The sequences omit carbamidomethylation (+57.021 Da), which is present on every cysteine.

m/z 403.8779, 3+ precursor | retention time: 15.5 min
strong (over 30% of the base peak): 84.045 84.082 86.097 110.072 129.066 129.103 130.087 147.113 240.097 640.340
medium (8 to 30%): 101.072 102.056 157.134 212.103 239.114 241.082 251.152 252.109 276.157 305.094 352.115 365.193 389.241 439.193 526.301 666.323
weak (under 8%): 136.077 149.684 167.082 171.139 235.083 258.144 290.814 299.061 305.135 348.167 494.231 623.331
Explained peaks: 147.113: y1, 276.157: y2, 389.241: y3, 526.301: y4, 640.340: y5, 129.103: y1-H2O, 130.087: y1-NH3, 258.144: y2-H2O, 239.114: b2-H2O, 240.097: b2-NH3, 439.193: b4-H2O, 666.323: b6-H2O, 101.072: a1, 251.152: HL internal, 252.109: NH internal, 365.193: LNH internal, 84.045: Imm-E-H2O, 84.082: Imm-K-NH3, 86.097: Imm-L/I, 102.056: Imm-E, 110.072: Imm-H
Putative peptide: QQEALNHLEK
Estimated probability: 99%
Chemical formula: C51H84N16O18 | Mass error: -2.5 ppm | Share of listed intensity explained: 81% | Cleavages seen: 5 of 9 | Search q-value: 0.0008 | Source protein: Proteasome alpha-type subunits domain-containing protein (SMACR_05500, A0A8S9A1W0) | Precursor neutral mass: 1208.612 Da | Order taken from the database: Q1-L5

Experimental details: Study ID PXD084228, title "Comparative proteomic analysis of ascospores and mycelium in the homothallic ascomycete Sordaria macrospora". Source species: Sordaria macrospora. Recorded for this sample: genotype: wild type; medium: SWG medium. The enzyme used for digestion was trypsin. MS instrument: Q Exactive HF | fragmentation: HCD.